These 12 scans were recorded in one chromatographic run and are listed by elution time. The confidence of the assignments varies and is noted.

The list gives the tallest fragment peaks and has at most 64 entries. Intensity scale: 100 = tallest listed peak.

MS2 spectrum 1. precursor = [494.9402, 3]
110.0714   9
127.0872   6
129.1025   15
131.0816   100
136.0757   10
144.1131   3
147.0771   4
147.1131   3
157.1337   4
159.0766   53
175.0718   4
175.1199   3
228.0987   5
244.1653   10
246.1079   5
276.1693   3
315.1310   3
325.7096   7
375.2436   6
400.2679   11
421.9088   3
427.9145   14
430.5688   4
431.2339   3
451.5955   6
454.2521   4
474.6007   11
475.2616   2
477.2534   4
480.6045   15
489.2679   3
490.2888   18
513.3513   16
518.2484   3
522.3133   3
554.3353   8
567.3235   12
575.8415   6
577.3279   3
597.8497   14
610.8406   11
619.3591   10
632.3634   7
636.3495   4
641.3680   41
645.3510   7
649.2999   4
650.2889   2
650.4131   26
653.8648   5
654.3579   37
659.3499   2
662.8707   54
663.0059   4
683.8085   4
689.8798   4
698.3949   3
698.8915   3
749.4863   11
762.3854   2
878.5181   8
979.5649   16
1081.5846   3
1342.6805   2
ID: SASSK[+43.0058]TEVHIRPK
Chance of being right: 0.90
Assignments:
110.0714   9 imm H
127.0872   6 unassigned
129.1025   15 y1-18
131.0816   100 a2
136.0757   10 unassigned
144.1131   3 unassigned
147.0771   4 int SS-28
147.1131   3 y1
157.1337   4 unassigned
159.0766   53 b2
175.0718   4 int SS
175.1199   3 unassigned
228.0987   5 b3-18
244.1653   10 y2
246.1079   5 b3
276.1693   3 unassigned
315.1310   3 b4-18
325.7096   7 y5(2+)
375.2436   6 y6(2+)
400.2679   11 y3
421.9088   3 unassigned
427.9145   14 unassigned
430.5688   4 unassigned
431.2339   3 unassigned
451.5955   6 unassigned
454.2521   4 unassigned
474.6007   11 unassigned
475.2616   2 unassigned
477.2534   4 unassigned
480.6045   15 unassigned
489.2679   3 precursor-17(3+)
490.2888   18 y8(2+)
513.3513   16 y4
518.2484   3 unassigned
522.3133   3 unassigned
554.3353   8 unassigned
567.3235   12 y9-17(2+)
575.8415   6 y9(2+)
577.3279   3 unassigned
597.8497   14 unassigned
610.8406   11 y10-17(2+)
619.3591   10 y10(2+)
632.3634   7 unassigned
636.3495   4 unassigned
641.3680   41 unassigned
645.3510   7 unassigned
649.2999   4 unassigned
650.2889   2 unassigned
650.4131   26 y5
653.8648   5 y11-18(2+)
654.3579   37 y11-17(2+)
659.3499   2 unassigned
662.8707   54 y11(2+)
663.0059   4 unassigned
683.8085   4 unassigned
689.8798   4 y12-17(2+)
698.3949   3 y12(2+)
698.8915   3 y12(2+) M+1
749.4863   11 y6
762.3854   2 unassigned
878.5181   8 y7
979.5649   16 y8
1081.5846   3 unassigned
1342.6805   2 unassigned

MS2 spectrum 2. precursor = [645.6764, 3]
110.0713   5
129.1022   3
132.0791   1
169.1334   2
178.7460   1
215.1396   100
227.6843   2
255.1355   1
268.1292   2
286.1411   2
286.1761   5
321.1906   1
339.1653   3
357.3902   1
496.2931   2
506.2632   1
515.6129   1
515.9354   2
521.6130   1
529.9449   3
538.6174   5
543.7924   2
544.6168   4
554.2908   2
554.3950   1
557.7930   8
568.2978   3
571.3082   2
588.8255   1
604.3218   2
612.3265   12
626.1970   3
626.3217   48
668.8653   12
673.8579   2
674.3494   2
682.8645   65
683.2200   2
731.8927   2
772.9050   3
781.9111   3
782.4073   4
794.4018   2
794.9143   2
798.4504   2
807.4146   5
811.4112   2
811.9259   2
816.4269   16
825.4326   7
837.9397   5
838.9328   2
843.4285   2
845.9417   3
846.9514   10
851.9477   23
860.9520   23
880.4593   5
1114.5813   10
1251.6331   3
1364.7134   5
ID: RPLEQQQPHHIPTSAPV
Chance of being right: 0.99
Assignments:
110.0713   5 imm H
129.1022   3 unassigned
132.0791   1 unassigned
169.1334   2 unassigned
178.7460   1 unassigned
215.1396   100 y2
227.6843   2 unassigned
255.1355   1 unassigned
268.1292   2 int PTS-18
286.1411   2 int PTS
286.1761   5 y3
321.1906   1 unassigned
339.1653   3 unassigned
357.3902   1 unassigned
496.2931   2 b4
506.2632   1 unassigned
515.6129   1 unassigned
515.9354   2 unassigned
521.6130   1 unassigned
529.9449   3 unassigned
538.6174   5 unassigned
543.7924   2 unassigned
544.6168   4 unassigned
554.2908   2 unassigned
554.3950   1 unassigned
557.7930   8 b9(2+)
568.2978   3 unassigned
571.3082   2 y6
588.8255   1 unassigned
604.3218   2 unassigned
612.3265   12 unassigned
626.1970   3 unassigned
626.3217   48 b10(2+)
668.8653   12 unassigned
673.8579   2 b11-18(2+)
674.3494   2 b11-17(2+)
682.8645   65 b11(2+)
683.2200   2 unassigned
731.8927   2 unassigned
772.9050   3 b13-18(2+)
781.9111   3 b13(2+)
782.4073   4 b13(2+) M+1
794.4018   2 unassigned
794.9143   2 unassigned
798.4504   2 unassigned
807.4146   5 unassigned
811.4112   2 unassigned
811.9259   2 unassigned
816.4269   16 b14-18(2+)
825.4326   7 b14(2+)
837.9397   5 unassigned
838.9328   2 unassigned
843.4285   2 unassigned
845.9417   3 unassigned
846.9514   10 unassigned
851.9477   23 b15-18(2+)
860.9520   23 b15(2+)
880.4593   5 b7
1114.5813   10 b9
1251.6331   3 b10
1364.7134   5 b11

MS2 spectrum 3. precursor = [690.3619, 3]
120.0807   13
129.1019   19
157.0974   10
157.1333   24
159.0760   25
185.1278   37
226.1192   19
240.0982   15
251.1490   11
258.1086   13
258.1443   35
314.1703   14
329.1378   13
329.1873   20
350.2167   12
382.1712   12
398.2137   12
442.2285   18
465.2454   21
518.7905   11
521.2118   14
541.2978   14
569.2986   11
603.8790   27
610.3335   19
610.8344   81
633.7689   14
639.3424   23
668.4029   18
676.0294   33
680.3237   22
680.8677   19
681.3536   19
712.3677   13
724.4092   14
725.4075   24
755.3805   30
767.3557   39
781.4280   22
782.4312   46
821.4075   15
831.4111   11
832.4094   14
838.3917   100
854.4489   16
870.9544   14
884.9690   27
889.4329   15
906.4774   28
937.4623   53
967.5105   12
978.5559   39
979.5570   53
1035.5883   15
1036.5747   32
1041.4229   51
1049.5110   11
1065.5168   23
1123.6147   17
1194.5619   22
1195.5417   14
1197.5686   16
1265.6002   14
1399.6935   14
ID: TGVAVNKPAEFTVDAK[+43.0058]HGGK
Chance of being right: 0.35
Assignments:
120.0807   13 imm F
129.1019   19 y1-18
157.0974   10 unassigned
157.1333   24 unassigned
159.0760   25 b2
185.1278   37 unassigned
226.1192   19 unassigned
240.0982   15 unassigned
251.1490   11 unassigned
258.1086   13 unassigned
258.1443   35 b3
314.1703   14 unassigned
329.1378   13 unassigned
329.1873   20 b4
350.2167   12 unassigned
382.1712   12 unassigned
398.2137   12 y4
442.2285   18 unassigned
465.2454   21 unassigned
518.7905   11 unassigned
521.2118   14 unassigned
541.2978   14 unassigned
569.2986   11 unassigned
603.8790   27 unassigned
610.3335   19 unassigned
610.8344   81 unassigned
633.7689   14 unassigned
639.3424   23 unassigned
668.4029   18 unassigned
676.0294   33 unassigned
680.3237   22 unassigned
680.8677   19 unassigned
681.3536   19 unassigned
712.3677   13 unassigned
724.4092   14 unassigned
725.4075   24 unassigned
755.3805   30 y7
767.3557   39 unassigned
781.4280   22 unassigned
782.4312   46 unassigned
821.4075   15 y15(2+)
831.4111   11 unassigned
832.4094   14 unassigned
838.3917   100 unassigned
854.4489   16 y8
870.9544   14 y16(2+)
884.9690   27 unassigned
889.4329   15 unassigned
906.4774   28 y17(2+)
937.4623   53 unassigned
967.5105   12 b10
978.5559   39 unassigned
979.5570   53 unassigned
1035.5883   15 unassigned
1036.5747   32 unassigned
1041.4229   51 unassigned
1049.5110   11 unassigned
1065.5168   23 unassigned
1123.6147   17 unassigned
1194.5619   22 unassigned
1195.5417   14 unassigned
1197.5686   16 unassigned
1265.6002   14 unassigned
1399.6935   14 y13

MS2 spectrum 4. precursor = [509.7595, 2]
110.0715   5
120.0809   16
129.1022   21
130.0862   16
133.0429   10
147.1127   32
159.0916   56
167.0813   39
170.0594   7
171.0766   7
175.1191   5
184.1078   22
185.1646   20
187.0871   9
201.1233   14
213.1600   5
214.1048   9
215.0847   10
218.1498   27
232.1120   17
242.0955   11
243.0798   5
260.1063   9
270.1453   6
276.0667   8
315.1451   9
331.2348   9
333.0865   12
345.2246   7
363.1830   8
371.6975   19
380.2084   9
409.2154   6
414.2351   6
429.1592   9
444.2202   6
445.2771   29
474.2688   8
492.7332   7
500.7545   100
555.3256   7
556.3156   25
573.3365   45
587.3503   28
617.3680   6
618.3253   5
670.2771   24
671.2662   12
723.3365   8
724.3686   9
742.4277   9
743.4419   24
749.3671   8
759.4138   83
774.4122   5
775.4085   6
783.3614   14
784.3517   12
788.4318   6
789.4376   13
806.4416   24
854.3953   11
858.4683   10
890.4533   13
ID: QMWQNLAK
Chance of being right: 0.99
Assignments:
110.0715   5 unassigned
120.0809   16 unassigned
129.1022   21 y1-18
130.0862   16 y1-17
133.0429   10 unassigned
147.1127   32 y1
159.0916   56 imm W
167.0813   39 unassigned
170.0594   7 unassigned
171.0766   7 unassigned
175.1191   5 unassigned
184.1078   22 unassigned
185.1646   20 unassigned
187.0871   9 unassigned
201.1233   14 y2-17
213.1600   5 unassigned
214.1048   9 unassigned
215.0847   10 unassigned
218.1498   27 y2
232.1120   17 a2
242.0955   11 b2-18
243.0798   5 b2-17
260.1063   9 b2
270.1453   6 unassigned
276.0667   8 unassigned
315.1451   9 int WQ
331.2348   9 y3
333.0865   12 unassigned
345.2246   7 unassigned
363.1830   8 unassigned
371.6975   19 y6-17(2+)
380.2084   9 y6(2+)
409.2154   6 unassigned
414.2351   6 unassigned
429.1592   9 b3-17
444.2202   6 unassigned
445.2771   29 y4
474.2688   8 unassigned
492.7332   7 unassigned
500.7545   100 precursor-18(2+)
555.3256   7 unassigned
556.3156   25 unassigned
573.3365   45 y5
587.3503   28 unassigned
617.3680   6 unassigned
618.3253   5 unassigned
670.2771   24 b5-18
671.2662   12 b5-17
723.3365   8 unassigned
724.3686   9 unassigned
742.4277   9 unassigned
743.4419   24 unassigned
749.3671   8 unassigned
759.4138   83 y6
774.4122   5 unassigned
775.4085   6 unassigned
783.3614   14 b6-18
784.3517   12 b6-17
788.4318   6 unassigned
789.4376   13 unassigned
806.4416   24 unassigned
854.3953   11 b7-18
858.4683   10 unassigned
890.4533   13 y7

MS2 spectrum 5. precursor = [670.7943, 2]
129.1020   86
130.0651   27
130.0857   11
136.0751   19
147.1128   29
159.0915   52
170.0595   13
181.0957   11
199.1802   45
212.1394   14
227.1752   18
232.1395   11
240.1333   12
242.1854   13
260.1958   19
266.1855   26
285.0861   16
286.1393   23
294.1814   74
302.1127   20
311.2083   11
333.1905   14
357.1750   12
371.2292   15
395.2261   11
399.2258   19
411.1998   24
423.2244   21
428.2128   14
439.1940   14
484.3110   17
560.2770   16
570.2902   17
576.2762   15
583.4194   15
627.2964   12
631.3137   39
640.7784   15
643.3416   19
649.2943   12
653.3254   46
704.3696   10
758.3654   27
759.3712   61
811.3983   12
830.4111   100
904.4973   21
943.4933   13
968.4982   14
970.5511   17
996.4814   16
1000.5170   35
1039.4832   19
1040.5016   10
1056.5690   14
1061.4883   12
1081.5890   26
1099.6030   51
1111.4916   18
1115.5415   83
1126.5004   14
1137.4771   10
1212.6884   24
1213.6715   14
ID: WDYEK[+43.0058]NEWK
Chance of being right: 0.35
Assignments:
129.1020   86 y1-18
130.0651   27 unassigned
130.0857   11 y1-17
136.0751   19 imm Y
147.1128   29 y1
159.0915   52 imm W
170.0595   13 unassigned
181.0957   11 unassigned
199.1802   45 unassigned
212.1394   14 unassigned
227.1752   18 unassigned
232.1395   11 unassigned
240.1333   12 unassigned
242.1854   13 unassigned
260.1958   19 unassigned
266.1855   26 unassigned
285.0861   16 unassigned
286.1393   23 unassigned
294.1814   74 unassigned
302.1127   20 b2
311.2083   11 unassigned
333.1905   14 y2
357.1750   12 unassigned
371.2292   15 unassigned
395.2261   11 unassigned
399.2258   19 unassigned
411.1998   24 unassigned
423.2244   21 unassigned
428.2128   14 unassigned
439.1940   14 unassigned
484.3110   17 unassigned
560.2770   16 unassigned
570.2902   17 unassigned
576.2762   15 y4
583.4194   15 unassigned
627.2964   12 unassigned
631.3137   39 unassigned
640.7784   15 unassigned
643.3416   19 unassigned
649.2943   12 unassigned
653.3254   46 unassigned
704.3696   10 unassigned
758.3654   27 unassigned
759.3712   61 unassigned
811.3983   12 unassigned
830.4111   100 unassigned
904.4973   21 unassigned
943.4933   13 unassigned
968.4982   14 unassigned
970.5511   17 unassigned
996.4814   16 unassigned
1000.5170   35 unassigned
1039.4832   19 y7
1040.5016   10 unassigned
1056.5690   14 unassigned
1061.4883   12 unassigned
1081.5890   26 unassigned
1099.6030   51 unassigned
1111.4916   18 unassigned
1115.5415   83 unassigned
1126.5004   14 unassigned
1137.4771   10 y8-17
1212.6884   24 unassigned
1213.6715   14 unassigned

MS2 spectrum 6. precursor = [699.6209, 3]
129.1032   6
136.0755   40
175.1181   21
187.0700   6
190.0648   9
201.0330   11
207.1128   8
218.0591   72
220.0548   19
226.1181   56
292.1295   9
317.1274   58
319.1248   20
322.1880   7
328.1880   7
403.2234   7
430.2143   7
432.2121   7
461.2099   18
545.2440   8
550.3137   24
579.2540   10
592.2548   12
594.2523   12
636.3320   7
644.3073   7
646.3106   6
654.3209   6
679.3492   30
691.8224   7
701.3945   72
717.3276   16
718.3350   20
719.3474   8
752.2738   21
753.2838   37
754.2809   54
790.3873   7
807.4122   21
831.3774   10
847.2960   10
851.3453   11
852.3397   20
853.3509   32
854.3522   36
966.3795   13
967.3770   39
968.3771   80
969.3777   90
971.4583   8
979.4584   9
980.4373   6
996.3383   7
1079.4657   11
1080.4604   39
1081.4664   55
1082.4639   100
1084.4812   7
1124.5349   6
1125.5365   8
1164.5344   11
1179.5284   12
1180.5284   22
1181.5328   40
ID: ADGESC[+57.0215]SASMMYQEGK[+43.0058]FR
Chance of being right: 0.40
Assignments:
129.1032   6 unassigned
136.0755   40 imm Y
175.1181   21 y1
187.0700   6 b2
190.0648   9 unassigned
201.0330   11 unassigned
207.1128   8 unassigned
218.0591   72 unassigned
220.0548   19 unassigned
226.1181   56 unassigned
292.1295   9 unassigned
317.1274   58 unassigned
319.1248   20 unassigned
322.1880   7 y2
328.1880   7 unassigned
403.2234   7 unassigned
430.2143   7 unassigned
432.2121   7 unassigned
461.2099   18 unassigned
545.2440   8 unassigned
550.3137   24 y4
579.2540   10 unassigned
592.2548   12 unassigned
594.2523   12 unassigned
636.3320   7 unassigned
644.3073   7 unassigned
646.3106   6 unassigned
654.3209   6 unassigned
679.3492   30 y5
691.8224   7 unassigned
701.3945   72 unassigned
717.3276   16 unassigned
718.3350   20 unassigned
719.3474   8 unassigned
752.2738   21 unassigned
753.2838   37 unassigned
754.2809   54 unassigned
790.3873   7 y6-17
807.4122   21 y6
831.3774   10 unassigned
847.2960   10 b9-18
851.3453   11 unassigned
852.3397   20 unassigned
853.3509   32 unassigned
854.3522   36 y14-17(2+)
966.3795   13 unassigned
967.3770   39 unassigned
968.3771   80 unassigned
969.3777   90 unassigned
971.4583   8 unassigned
979.4584   9 unassigned
980.4373   6 unassigned
996.3383   7 b10
1079.4657   11 unassigned
1080.4604   39 unassigned
1081.4664   55 unassigned
1082.4639   100 unassigned
1084.4812   7 y8-17
1124.5349   6 unassigned
1125.5365   8 unassigned
1164.5344   11 unassigned
1179.5284   12 unassigned
1180.5284   22 unassigned
1181.5328   40 unassigned

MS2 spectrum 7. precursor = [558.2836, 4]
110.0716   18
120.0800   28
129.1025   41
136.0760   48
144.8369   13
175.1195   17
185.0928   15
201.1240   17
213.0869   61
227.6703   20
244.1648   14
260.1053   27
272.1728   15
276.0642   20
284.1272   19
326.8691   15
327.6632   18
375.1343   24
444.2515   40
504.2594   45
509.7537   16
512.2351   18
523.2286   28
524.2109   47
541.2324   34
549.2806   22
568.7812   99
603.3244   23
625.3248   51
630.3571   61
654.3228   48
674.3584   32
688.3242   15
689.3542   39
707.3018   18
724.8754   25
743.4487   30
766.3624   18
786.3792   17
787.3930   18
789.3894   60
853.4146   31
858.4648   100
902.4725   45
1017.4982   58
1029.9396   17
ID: KLHEEEIQELQAQIQEQH
Chance of being right: 0.90
Assignments:
110.0716   18 imm H
120.0800   28 unassigned
129.1025   41 unassigned
136.0760   48 unassigned
144.8369   13 unassigned
175.1195   17 unassigned
185.0928   15 unassigned
201.1240   17 unassigned
213.0869   61 unassigned
227.6703   20 unassigned
244.1648   14 unassigned
260.1053   27 unassigned
272.1728   15 unassigned
276.0642   20 unassigned
284.1272   19 unassigned
326.8691   15 unassigned
327.6632   18 y5(2+)
375.1343   24 unassigned
444.2515   40 unassigned
504.2594   45 b8(2+)
509.7537   16 unassigned
512.2351   18 unassigned
523.2286   28 y4-18
524.2109   47 y4-17
541.2324   34 y4
549.2806   22 unassigned
568.7812   99 b9(2+)
603.3244   23 unassigned
625.3248   51 b10(2+)
630.3571   61 unassigned
654.3228   48 y5
674.3584   32 unassigned
688.3242   15 unassigned
689.3542   39 b11(2+)
707.3018   18 unassigned
724.8754   25 b12(2+)
743.4487   30 unassigned
766.3624   18 b6
786.3792   17 unassigned
787.3930   18 unassigned
789.3894   60 unassigned
853.4146   31 y7
858.4648   100 unassigned
902.4725   45 unassigned
1017.4982   58 unassigned
1029.9396   17 unassigned

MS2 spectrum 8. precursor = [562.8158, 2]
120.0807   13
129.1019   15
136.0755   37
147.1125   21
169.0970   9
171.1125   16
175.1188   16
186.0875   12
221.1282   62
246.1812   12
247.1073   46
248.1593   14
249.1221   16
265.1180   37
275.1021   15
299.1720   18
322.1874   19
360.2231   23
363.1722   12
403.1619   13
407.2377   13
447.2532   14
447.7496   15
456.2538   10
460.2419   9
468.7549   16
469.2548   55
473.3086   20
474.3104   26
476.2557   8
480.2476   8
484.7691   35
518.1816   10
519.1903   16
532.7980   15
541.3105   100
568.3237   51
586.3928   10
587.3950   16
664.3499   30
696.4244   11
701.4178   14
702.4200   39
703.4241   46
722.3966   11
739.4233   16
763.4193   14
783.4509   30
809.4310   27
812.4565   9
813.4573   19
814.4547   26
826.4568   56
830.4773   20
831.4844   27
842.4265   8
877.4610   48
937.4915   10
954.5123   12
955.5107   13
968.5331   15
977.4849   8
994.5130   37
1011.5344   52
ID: IGQSK[+43.0058]VFFR
Chance of being right: 0.90
Assignments:
120.0807   13 imm F
129.1019   15 unassigned
136.0755   37 unassigned
147.1125   21 unassigned
169.0970   9 unassigned
171.1125   16 b2
175.1188   16 y1
186.0875   12 unassigned
221.1282   62 unassigned
246.1812   12 unassigned
247.1073   46 unassigned
248.1593   14 unassigned
249.1221   16 unassigned
265.1180   37 unassigned
275.1021   15 unassigned
299.1720   18 b3
322.1874   19 y2
360.2231   23 unassigned
363.1722   12 unassigned
403.1619   13 unassigned
407.2377   13 unassigned
447.2532   14 unassigned
447.7496   15 unassigned
456.2538   10 unassigned
460.2419   9 unassigned
468.7549   16 y7-18(2+)
469.2548   55 y3
473.3086   20 unassigned
474.3104   26 unassigned
476.2557   8 unassigned
480.2476   8 unassigned
484.7691   35 unassigned
518.1816   10 unassigned
519.1903   16 unassigned
532.7980   15 unassigned
541.3105   100 unassigned
568.3237   51 y4
586.3928   10 unassigned
587.3950   16 unassigned
664.3499   30 unassigned
696.4244   11 unassigned
701.4178   14 unassigned
702.4200   39 unassigned
703.4241   46 unassigned
722.3966   11 y5-17
739.4233   16 y5
763.4193   14 unassigned
783.4509   30 unassigned
809.4310   27 y6-17
812.4565   9 unassigned
813.4573   19 unassigned
814.4547   26 unassigned
826.4568   56 y6
830.4773   20 unassigned
831.4844   27 unassigned
842.4265   8 unassigned
877.4610   48 unassigned
937.4915   10 y7-17
954.5123   12 y7
955.5107   13 y7 M+1
968.5331   15 unassigned
977.4849   8 unassigned
994.5130   37 y8-17
1011.5344   52 y8

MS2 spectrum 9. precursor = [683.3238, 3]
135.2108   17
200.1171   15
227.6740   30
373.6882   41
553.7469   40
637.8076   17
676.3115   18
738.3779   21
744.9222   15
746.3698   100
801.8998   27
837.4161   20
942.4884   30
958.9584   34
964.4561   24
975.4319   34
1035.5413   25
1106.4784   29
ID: MGGEAPELALDPVPQDASTK with a sodium ion in place of a proton (+21.982 Da) (unlocalised)
Chance of being right: 0.40
Assignments:
135.2108   17 unassigned
200.1171   15 unassigned
227.6740   30 unassigned
373.6882   41 y7(2+)
553.7469   40 unassigned
637.8076   17 unassigned
676.3115   18 unassigned
738.3779   21 unassigned
744.9222   15 unassigned
746.3698   100 y7
801.8998   27 y15(2+)
837.4161   20 y16(2+)
942.4884   30 y9
958.9584   34 y19(2+)
964.4561   24 unassigned
975.4319   34 unassigned
1035.5413   25 unassigned
1106.4784   29 b11

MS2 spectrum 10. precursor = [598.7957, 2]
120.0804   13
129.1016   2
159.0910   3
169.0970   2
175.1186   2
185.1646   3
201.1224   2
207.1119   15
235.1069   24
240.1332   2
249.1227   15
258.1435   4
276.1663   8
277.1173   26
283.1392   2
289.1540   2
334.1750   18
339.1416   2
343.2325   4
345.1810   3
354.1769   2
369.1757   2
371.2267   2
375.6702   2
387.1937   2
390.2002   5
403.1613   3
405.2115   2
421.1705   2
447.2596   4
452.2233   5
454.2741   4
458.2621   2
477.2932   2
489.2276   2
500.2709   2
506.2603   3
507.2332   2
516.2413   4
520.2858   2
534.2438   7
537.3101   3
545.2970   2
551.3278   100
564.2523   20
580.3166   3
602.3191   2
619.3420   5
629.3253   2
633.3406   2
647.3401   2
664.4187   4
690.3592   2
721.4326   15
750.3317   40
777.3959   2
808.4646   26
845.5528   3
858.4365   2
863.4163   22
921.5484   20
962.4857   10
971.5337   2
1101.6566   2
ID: SFVIWGC[+57.0215]ATR
Chance of being right: 0.99
Assignments:
120.0804   13 imm F
129.1016   2 unassigned
159.0910   3 imm W
169.0970   2 unassigned
175.1186   2 y1
185.1646   3 unassigned
201.1224   2 unassigned
207.1119   15 a2
235.1069   24 b2
240.1332   2 unassigned
249.1227   15 unassigned
258.1435   4 unassigned
276.1663   8 y2
277.1173   26 unassigned
283.1392   2 unassigned
289.1540   2 unassigned
334.1750   18 b3
339.1416   2 unassigned
343.2325   4 unassigned
345.1810   3 unassigned
354.1769   2 unassigned
369.1757   2 unassigned
371.2267   2 unassigned
375.6702   2 y6(2+)
387.1937   2 unassigned
390.2002   5 unassigned
403.1613   3 unassigned
405.2115   2 unassigned
421.1705   2 unassigned
447.2596   4 b4
452.2233   5 unassigned
454.2741   4 unassigned
458.2621   2 unassigned
477.2932   2 unassigned
489.2276   2 y4-18
500.2709   2 unassigned
506.2603   3 unassigned
507.2332   2 y4
516.2413   4 unassigned
520.2858   2 unassigned
534.2438   7 unassigned
537.3101   3 unassigned
545.2970   2 unassigned
551.3278   100 unassigned
564.2523   20 y5
580.3166   3 unassigned
602.3191   2 unassigned
619.3420   5 unassigned
629.3253   2 unassigned
633.3406   2 b5
647.3401   2 unassigned
664.4187   4 unassigned
690.3592   2 b6
721.4326   15 unassigned
750.3317   40 y6
777.3959   2 unassigned
808.4646   26 unassigned
845.5528   3 unassigned
858.4365   2 unassigned
863.4163   22 y7
921.5484   20 unassigned
962.4857   10 y8
971.5337   2 unassigned
1101.6566   2 unassigned

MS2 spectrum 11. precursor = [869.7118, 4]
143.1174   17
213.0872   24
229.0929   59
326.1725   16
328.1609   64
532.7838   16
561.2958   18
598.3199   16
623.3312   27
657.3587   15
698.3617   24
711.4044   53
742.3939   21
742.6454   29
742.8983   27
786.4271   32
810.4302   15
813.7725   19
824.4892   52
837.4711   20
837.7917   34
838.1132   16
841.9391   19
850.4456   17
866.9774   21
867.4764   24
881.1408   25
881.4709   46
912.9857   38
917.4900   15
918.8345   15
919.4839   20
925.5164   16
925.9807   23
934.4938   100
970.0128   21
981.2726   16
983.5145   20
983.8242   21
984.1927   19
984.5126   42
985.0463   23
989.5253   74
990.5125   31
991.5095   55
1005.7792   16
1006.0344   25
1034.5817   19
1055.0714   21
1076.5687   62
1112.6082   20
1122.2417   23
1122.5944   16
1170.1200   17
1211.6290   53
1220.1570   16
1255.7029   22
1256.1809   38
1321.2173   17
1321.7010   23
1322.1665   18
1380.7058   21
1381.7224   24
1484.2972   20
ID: no peptide assigned

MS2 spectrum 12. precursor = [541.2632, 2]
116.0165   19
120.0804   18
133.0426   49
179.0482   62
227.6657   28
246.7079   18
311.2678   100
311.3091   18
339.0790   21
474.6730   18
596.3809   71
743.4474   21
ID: PRPHVRC[+57.0215]C[+57.0215]
Chance of being right: 0.50
Assignments:
116.0165   19 unassigned
120.0804   18 unassigned
133.0426   49 imm C(cam)
179.0482   62 y1
227.6657   28 unassigned
246.7079   18 unassigned
311.2678   100 unassigned
311.3091   18 unassigned
339.0790   21 y2
474.6730   18 unassigned
596.3809   71 unassigned
743.4474   21 b6

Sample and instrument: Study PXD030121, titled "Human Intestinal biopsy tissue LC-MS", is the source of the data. The material is from Homo sapiens. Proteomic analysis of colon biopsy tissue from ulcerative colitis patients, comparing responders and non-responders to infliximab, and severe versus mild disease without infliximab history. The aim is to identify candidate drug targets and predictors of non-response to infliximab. The sample was digested using trypsin. Mass spectrometer: Orbitrap Exploris 480. Fragmentation method: HCD.